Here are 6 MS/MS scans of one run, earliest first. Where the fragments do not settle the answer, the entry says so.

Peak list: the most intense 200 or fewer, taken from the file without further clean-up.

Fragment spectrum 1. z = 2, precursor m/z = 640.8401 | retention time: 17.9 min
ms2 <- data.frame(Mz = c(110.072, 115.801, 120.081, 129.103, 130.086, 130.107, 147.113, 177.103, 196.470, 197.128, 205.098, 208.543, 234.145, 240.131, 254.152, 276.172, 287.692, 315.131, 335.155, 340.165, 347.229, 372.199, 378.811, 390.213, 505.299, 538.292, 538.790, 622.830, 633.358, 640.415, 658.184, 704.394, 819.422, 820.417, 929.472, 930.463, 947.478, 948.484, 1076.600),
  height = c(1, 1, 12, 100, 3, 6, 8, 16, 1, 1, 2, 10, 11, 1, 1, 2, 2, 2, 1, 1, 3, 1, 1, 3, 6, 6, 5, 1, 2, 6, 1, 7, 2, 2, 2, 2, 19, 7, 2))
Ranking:
#1 GFKGADAQGTLSK picked at isotope +1: 99%
Modified residues: none; Protein: Myelin basic protein (MBP, A0ABI7VTS4); Residues: 458-470; Organism: Felis catus
What each peak is: 147.113 [y1+] | 234.145 [y2+] | 347.229 [y3+] | 505.299 [y5+] | 633.358 [y6+] | 704.394 [y7+] | 819.422 [y8+] | 947.478 [y10+] | 538.292 [y11++] | 205.098 [b2+] | 390.213 [b4+] | 129.103 [y1-H2O+] | 130.086 [y1-NH3+] | 929.472 [y10-H2O+] | 930.463 [y10-NH3+] | 177.103 [a2+] | 276.172 [internal-FK] | 315.131 [internal-DAQ] | 120.081 [Imm-F] | 130.107 [y1-H2O+ isotope] | 538.790 [y11++ isotope] | 948.484 [y10+ isotope]

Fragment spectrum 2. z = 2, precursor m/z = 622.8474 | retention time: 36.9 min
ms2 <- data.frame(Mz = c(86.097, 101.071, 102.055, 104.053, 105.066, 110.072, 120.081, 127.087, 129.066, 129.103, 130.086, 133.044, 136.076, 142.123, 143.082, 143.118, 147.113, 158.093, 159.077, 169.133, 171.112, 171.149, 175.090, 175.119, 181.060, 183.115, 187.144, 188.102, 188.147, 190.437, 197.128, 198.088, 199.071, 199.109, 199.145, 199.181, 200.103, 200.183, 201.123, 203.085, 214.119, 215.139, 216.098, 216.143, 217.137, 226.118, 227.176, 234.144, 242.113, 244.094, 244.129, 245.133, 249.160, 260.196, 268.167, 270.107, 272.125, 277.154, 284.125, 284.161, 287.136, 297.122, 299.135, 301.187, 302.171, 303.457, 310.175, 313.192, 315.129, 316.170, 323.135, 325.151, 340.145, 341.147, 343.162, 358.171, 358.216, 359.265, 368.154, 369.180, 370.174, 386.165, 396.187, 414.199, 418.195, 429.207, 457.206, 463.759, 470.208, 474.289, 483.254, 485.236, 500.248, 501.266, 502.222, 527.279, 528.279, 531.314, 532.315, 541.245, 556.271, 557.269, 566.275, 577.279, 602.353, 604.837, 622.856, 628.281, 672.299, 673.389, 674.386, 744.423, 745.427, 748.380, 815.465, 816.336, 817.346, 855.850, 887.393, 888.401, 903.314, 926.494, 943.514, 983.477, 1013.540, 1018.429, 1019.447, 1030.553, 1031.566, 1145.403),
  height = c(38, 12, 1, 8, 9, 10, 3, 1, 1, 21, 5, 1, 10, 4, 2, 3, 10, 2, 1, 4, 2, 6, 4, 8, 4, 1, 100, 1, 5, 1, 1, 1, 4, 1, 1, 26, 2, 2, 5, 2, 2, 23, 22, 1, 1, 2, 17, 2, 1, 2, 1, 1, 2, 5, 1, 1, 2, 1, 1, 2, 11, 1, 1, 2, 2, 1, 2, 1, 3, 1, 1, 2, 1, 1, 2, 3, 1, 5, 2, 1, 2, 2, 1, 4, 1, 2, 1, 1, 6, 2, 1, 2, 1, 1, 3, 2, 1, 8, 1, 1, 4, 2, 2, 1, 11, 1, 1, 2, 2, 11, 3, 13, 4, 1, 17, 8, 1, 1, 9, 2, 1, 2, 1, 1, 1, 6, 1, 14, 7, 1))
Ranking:
#1 TISQAAAAGDVIK: 99%
Modified residues: none; Protein: Ubiquinol-cytochrome c reductase core protein 2 (UQCRC2, A0ABI7YQ76); Residues: 340-352; Organism: Felis catus; Peptide ends: one end was not made by the enzyme
What each peak is: 147.113 [y1+] | 260.196 [y2+] | 359.265 [y3+] | 474.289 [y4+] | 531.314 [y5+] | 602.353 [y6+] | 673.389 [y7+] | 744.423 [y8+] | 815.465 [y9+] | 943.514 [y10+] | 1030.553 [y11+] | 215.139 [b2+] | 302.171 [b3+] | 501.266 [b5+] | 129.103 [y1-H2O+] | 130.086 [y1-NH3+] | 926.494 [y10-NH3+] | 1013.540 [y11-NH3+] | 197.128 [b2-H2O+] | 284.161 [b3-H2O+] | 483.254 [b5-H2O+] | 187.144 [a2+] | 129.066 [internal-AG] | 143.082 [internal-AA] | 183.115 [internal-IS-H2O] | 188.102 [internal-SQ-CO] | 198.088 [internal-SQ-H2O] | 200.103 [internal-QA] | 201.123 [internal-IS] | 214.119 [internal-AAA] | 216.098 [internal-SQ] | 244.094 [internal-AGD] | 272.125 [internal-GDV] | 287.136 [internal-SQA] | 315.129 [internal-AAGD] | 343.162 [internal-AGDV] | 358.171 [internal-SQAA] | 86.097 [Imm-L/I] | 101.071 [Imm-Q] | 188.147 [a2+ isotope] | 216.143 [b2+ isotope] | 532.315 [y5+ isotope] | 674.386 [y7+ isotope] | 745.427 [y8+ isotope]

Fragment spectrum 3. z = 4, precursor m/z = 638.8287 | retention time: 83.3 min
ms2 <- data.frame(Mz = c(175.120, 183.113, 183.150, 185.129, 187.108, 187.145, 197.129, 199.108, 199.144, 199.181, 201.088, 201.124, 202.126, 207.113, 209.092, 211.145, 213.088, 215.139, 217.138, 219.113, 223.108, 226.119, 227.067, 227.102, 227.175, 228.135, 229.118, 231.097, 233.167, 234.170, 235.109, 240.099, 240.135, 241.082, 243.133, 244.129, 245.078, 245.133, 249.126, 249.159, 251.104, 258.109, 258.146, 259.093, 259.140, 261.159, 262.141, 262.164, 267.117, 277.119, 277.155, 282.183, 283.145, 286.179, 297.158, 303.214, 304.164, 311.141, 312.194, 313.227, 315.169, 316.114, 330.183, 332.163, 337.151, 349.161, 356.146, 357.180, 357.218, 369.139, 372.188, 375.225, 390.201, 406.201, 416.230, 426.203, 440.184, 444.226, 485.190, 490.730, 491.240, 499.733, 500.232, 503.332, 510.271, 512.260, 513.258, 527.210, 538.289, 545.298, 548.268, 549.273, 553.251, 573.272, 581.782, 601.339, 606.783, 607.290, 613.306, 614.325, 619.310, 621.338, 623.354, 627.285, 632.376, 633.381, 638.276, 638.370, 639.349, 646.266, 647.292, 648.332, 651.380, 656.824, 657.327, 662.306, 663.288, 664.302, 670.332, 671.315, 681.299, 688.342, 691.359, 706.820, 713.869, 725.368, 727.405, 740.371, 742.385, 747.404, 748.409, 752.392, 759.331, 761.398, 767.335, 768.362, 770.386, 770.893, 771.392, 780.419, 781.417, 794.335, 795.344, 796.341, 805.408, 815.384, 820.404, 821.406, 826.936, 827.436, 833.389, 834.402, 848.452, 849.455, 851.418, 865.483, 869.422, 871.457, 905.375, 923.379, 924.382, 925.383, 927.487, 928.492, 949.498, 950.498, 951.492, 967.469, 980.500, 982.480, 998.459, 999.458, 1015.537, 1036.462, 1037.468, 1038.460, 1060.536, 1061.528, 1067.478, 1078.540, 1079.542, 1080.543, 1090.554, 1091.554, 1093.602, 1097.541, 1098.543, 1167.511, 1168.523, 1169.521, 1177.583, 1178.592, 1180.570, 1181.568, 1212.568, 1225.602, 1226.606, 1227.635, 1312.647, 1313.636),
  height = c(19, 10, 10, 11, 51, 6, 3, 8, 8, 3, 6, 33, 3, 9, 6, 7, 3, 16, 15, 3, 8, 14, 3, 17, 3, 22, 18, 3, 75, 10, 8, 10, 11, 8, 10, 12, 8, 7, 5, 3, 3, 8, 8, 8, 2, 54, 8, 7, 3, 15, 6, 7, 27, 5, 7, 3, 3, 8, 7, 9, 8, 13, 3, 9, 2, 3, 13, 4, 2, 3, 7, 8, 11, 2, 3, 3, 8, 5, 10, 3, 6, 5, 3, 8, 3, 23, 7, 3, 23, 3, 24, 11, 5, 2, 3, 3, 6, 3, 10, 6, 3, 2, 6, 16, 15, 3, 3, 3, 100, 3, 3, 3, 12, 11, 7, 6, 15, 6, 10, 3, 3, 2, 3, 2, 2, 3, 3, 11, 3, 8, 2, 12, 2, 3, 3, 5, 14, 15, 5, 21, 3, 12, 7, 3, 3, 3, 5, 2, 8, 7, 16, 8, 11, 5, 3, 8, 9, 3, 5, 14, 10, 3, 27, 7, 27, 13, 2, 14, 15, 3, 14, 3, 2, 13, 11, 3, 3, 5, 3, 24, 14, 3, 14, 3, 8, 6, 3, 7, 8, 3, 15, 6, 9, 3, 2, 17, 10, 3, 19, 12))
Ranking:
#1 LSVVEQEKIDKLMIEMDGTENK picked at isotope +3: 85%
#2 LSVVEQ(deam)EKIDKLMIEMDGTENK picked at isotope +2: 5%
A deamidated peptide is hard to tell from a heavier isotope of the unmodified one.
Modified residues: none; Protein: phosphopyruvate hydratase (ENO1, A0ABI8AHC4); Residues: 82-103; Organism: Felis catus
What each peak is under the best match: 261.159 [y2+] | 390.201 [y3+] | 491.240 [y4+] | 548.268 [y5+] | 663.288 [y6+] | 794.335 [y7+] | 923.379 [y8+] | 1036.462 [y9+] | 1167.511 [y10+] | 201.124 [b2+] | 244.129 [y2-NH3+] | 372.188 [y3-H2O+] | 646.266 [y6-NH3+] | 905.375 [y8-H2O+] | 183.113 [b2-H2O+] | 282.183 [b3-H2O+] | 202.126 [b2+ isotope] | 262.164 [y2+ isotope] | 549.273 [y5+ isotope] | 795.344 [y7+ isotope] | 796.341 [y7+ 2nd isotope] | 924.382 [y8+ isotope] | 925.383 [y8+ 2nd isotope] | 1037.468 [y9+ isotope] | 1168.523 [y10+ isotope] | 1169.521 [y10+ 2nd isotope]

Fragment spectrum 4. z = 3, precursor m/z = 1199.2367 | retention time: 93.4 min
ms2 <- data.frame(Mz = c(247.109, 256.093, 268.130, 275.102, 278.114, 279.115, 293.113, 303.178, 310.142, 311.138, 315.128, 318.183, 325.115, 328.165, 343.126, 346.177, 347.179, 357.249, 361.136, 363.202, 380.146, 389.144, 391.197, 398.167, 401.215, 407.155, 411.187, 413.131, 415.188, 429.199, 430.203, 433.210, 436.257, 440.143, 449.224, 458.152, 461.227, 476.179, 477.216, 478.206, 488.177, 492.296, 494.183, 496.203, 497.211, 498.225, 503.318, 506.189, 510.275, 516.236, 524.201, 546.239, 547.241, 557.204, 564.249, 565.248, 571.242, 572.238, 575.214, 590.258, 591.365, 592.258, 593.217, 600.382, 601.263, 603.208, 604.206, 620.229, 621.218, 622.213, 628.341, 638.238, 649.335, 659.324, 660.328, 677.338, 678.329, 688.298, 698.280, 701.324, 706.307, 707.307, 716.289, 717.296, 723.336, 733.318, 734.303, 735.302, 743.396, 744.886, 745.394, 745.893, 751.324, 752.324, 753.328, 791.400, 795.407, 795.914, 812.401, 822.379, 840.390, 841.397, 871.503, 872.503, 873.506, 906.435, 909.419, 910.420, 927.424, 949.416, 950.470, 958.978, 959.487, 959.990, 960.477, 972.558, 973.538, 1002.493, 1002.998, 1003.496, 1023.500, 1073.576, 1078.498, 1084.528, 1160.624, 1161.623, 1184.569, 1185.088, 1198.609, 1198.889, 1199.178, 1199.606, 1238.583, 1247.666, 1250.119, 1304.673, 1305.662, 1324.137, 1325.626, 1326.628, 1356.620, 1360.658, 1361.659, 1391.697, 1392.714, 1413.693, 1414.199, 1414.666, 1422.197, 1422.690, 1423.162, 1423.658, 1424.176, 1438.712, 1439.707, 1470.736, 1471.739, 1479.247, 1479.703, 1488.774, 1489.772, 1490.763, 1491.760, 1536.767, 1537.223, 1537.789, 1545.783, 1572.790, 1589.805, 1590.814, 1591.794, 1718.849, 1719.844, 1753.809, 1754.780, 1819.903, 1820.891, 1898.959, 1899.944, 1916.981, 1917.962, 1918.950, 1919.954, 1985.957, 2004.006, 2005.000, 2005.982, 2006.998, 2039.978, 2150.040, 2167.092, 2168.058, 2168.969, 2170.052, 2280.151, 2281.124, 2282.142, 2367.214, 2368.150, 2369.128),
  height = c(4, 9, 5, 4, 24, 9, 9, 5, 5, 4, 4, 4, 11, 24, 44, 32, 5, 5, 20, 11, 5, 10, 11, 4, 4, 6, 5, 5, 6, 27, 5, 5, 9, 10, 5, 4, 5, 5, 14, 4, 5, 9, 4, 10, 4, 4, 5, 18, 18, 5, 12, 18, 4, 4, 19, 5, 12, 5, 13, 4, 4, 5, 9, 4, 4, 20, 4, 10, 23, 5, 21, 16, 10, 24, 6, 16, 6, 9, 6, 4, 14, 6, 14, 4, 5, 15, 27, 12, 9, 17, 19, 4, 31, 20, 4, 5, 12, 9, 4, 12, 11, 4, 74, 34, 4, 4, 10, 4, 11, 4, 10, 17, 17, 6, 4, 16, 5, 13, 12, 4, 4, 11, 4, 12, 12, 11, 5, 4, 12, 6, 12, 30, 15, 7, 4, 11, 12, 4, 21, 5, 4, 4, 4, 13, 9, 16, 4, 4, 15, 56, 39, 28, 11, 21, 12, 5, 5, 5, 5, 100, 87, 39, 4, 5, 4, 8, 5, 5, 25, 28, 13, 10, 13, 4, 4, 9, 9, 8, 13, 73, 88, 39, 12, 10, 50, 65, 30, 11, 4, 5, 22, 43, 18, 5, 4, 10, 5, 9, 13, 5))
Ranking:
#1 SGSEYNLPTFMSLYSPTETPSGSSTTPSSSRPLK picked at isotope +2: 99%
Modified residues: none; Protein: Zinc finger piccolo-type domain-containing protein (BSN, A0ABI7ZKT6); Residues: 1150-1183; Organism: Felis catus
What each peak is: 357.249 [y3+] | 600.382 [y5+] | 871.503 [y8+] | 436.257 [y8++] | 972.558 [y9+] | 1073.576 [y10+] | 1160.624 [y11+] | 1247.666 [y12+] | 1304.673 [y13+] | 1391.697 [y14+] | 1488.774 [y15+] | 744.886 [y15++] | 1589.805 [y16+] | 795.407 [y16++] | 1718.849 [y17+] | 1819.903 [y18+] | 1916.981 [y19+] | 958.978 [y19++] | 2004.006 [y20+] | 1002.493 [y20++] | 2167.092 [y21+] | 2280.151 [y22+] | 2367.214 [y23+] | 1422.197 [y27++] | 1753.809 [y33++] | 361.136 [b4+] | 524.201 [b5+] | 638.238 [b6+] | 751.324 [b7+] | 949.416 [b9+] | 1470.736 [y15-H2O+] | 1572.790 [y16-NH3+] | 1898.959 [y19-H2O+] | 1899.944 [y19-NH3+] | 950.470 [y19-NH3++] | 1985.957 [y20-H2O+] | 2150.040 [y21-NH3+] | 1413.693 [y27-NH3++] | 343.126 [b4-H2O+] | 506.189 [b5-H2O+] | 620.229 [b6-H2O+] | 621.218 [b6-NH3+] | 733.318 [b7-H2O+] | 734.303 [b7-NH3+] | 1078.498 [b10-H2O+] | 496.203 [a5+] | 275.102 [internal-EY-H2O] | 278.114 [internal-YN] | 279.115 [internal-FM] | 293.113 [internal-EY] | 328.165 [internal-PTF-H2O] | 346.177 [internal-PTF] | 380.146 [internal-SEY] | 389.144 [internal-EYN-H2O] | 391.197 [internal-YNL] | 407.155 [internal-EYN] | 429.199 [internal-PTET] | 477.216 [internal-PTFM] | 564.249 [internal-PTFMS] | 347.179 [internal-PTF isotope] | 430.203 [internal-PTET isotope] | 497.211 [a5+ isotope] | 565.248 [internal-PTFMS isotope] | 735.302 [b7-NH3+ isotope] | 745.394 [y15++ isotope] | 745.893 [y15++ 2nd isotope] | 752.324 [b7+ isotope] | 753.328 [b7+ 2nd isotope] | 795.914 [y16++ isotope] | 872.503 [y8+ isotope] | 873.506 [y8+ 2nd isotope] | 959.487 [y19++ isotope] | 959.990 [y19++ 2nd isotope] | 1002.998 [y20++ isotope] | 1003.496 [y20++ 2nd isotope] | 1161.623 [y11+ isotope] | 1414.199 [y27-NH3++ isotope] | 1422.690 [y27++ isotope] | 1471.739 [y15-H2O+ isotope] | 1489.772 [y15+ isotope] | 1490.763 [y15+ 2nd isotope] | 1491.760 [y15+ 3rd isotope] | 1590.814 [y16+ isotope] | 1719.844 [y17+ isotope] | 1820.891 [y18+ isotope] | 2005.000 [y20+ isotope]

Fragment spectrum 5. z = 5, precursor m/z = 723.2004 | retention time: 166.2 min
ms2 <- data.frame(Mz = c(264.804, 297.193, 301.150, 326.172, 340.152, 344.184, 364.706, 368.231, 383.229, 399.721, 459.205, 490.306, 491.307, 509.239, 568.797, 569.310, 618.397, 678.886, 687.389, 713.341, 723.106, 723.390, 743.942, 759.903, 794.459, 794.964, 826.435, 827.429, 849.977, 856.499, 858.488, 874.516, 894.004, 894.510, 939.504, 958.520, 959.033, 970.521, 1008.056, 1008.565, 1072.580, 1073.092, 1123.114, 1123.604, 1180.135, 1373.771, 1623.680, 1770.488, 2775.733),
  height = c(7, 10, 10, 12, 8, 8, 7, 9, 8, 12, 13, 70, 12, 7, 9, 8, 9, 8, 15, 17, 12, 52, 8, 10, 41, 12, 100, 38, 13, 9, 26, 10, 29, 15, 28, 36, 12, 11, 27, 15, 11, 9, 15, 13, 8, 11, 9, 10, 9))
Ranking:
#1 APAKTEDLIQSVLTEVEAQTIEELKQQKPFVK picked at isotope +1: 95%
Modified residues: none; Protein: 1-phosphatidylinositol 4,5-bisphosphate phosphodiesterase (PLCB1, A0ABI7X739); Residues: 890-921; Organism: Felis catus
What each peak is: 490.306 [y4+] | 618.397 [y5+] | 874.516 [y7+] | 1373.771 [y11+] | 687.389 [y11++] | 743.942 [y12++] | 794.459 [y13++] | 858.488 [y14++] | 894.004 [y15++] | 958.520 [y16++] | 1008.056 [y17++] | 1072.580 [y18++] | 1123.114 [y19++] | 1770.488 [y31++] | 368.231 [b4+] | 713.341 [b7+] | 826.435 [b8+] | 939.504 [b9+] | 678.886 [y11-NH3++] | 849.977 [y14-NH3++] | 568.797 [b11-H2O++] | 297.193 [internal-PAK] | 301.150 [internal-AQT] | 326.172 [internal-LTE-H2O] | 344.184 [internal-LTE] | 459.205 [internal-TEDL] | 491.307 [y4+ isotope] | 794.964 [y13++ isotope] | 894.510 [y15++ isotope] | 1008.565 [y17++ isotope]

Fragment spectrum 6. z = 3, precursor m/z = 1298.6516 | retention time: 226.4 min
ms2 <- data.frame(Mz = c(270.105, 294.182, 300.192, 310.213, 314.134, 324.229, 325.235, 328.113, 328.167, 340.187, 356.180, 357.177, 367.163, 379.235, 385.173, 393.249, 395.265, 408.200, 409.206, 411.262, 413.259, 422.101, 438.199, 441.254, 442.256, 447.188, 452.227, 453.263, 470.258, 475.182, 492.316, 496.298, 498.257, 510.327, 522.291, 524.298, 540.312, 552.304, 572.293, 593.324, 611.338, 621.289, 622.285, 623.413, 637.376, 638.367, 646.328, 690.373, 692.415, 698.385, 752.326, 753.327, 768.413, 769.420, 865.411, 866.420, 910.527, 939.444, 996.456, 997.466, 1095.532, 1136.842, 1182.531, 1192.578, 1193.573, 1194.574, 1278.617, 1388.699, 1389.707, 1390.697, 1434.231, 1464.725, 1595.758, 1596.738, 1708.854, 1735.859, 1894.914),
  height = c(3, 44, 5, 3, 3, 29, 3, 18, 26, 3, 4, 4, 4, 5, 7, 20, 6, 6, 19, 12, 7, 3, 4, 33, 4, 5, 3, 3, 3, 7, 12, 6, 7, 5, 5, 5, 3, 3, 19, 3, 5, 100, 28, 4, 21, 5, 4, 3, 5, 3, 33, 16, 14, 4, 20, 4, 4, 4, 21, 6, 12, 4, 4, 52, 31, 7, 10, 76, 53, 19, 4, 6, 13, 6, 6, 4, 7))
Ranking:
#1 ASEPILSVLMWGVNHTIN(deam)ELSNVPVPVMLMPDDFK: 25%
#2 ASEPILSVLMWGVN(deam)HTINELSNVPVPVMLMPDDFK: 25%
#3 ASEPILSVLMWGVNHTINELSN(deam)VPVPVMLMPDDFK: 20%
#4 ASEPILSVLMWGVNHTINELSNVPVPVMLMPDDFK picked at isotope +1: 20%
A deamidated peptide is hard to tell from a heavier isotope of the unmodified one.
Protein: PIPK domain-containing protein (PIP4K2B, A0ABI8AED8); Residues: 38-72; Organism: Felis catus
What each peak is under the best match: 294.182 [y2+] | 409.206 [y3+] | 621.289 [y5+] | 752.326 [y6+] | 865.411 [y7+] | 996.456 [y8+] | 1095.532 [y9+] | 1192.578 [y10+] | 646.328 [y11++] | 1388.699 [y12+] | 385.173 [b4+] | 498.257 [b5+] | 611.338 [b6+] | 910.527 [b9+] | 367.163 [b4-H2O+] | 593.324 [b6-H2O+] | 357.177 [a4+] | 300.192 [internal-LSV] | 314.134 [internal-SEP] | 324.229 [internal-PIL] | 328.113 [internal-PDD] | 328.167 [internal-PVM] | 340.187 [internal-EPI] | 393.249 [internal-VPVP] | 408.200 [internal-GVNH] | 411.262 [internal-PILS] | 441.254 [internal-PVML] | 452.227 [internal-VNHT] | 475.182 [internal-PDDF] | 510.327 [internal-PILSV] | 572.293 [internal-PVMLM] | 623.413 [internal-PILSVL] | 637.376 [internal-PVPVML] | 325.235 [internal-PIL isotope] | 442.256 [internal-PVML isotope] | 753.327 [y6+ isotope] | 866.420 [y7+ isotope] | 997.466 [y8+ isotope] | 1193.573 [y10+ isotope] | 1194.574 [y10+ 2nd isotope] | 1389.707 [y12+ isotope]

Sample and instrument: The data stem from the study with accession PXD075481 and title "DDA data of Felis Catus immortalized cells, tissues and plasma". Source species: Felis catus. The sample: material: brain tissue; health: healthy. The digestion used trypsin. Data were collected with HCD fragmentation on Q Exactive HF.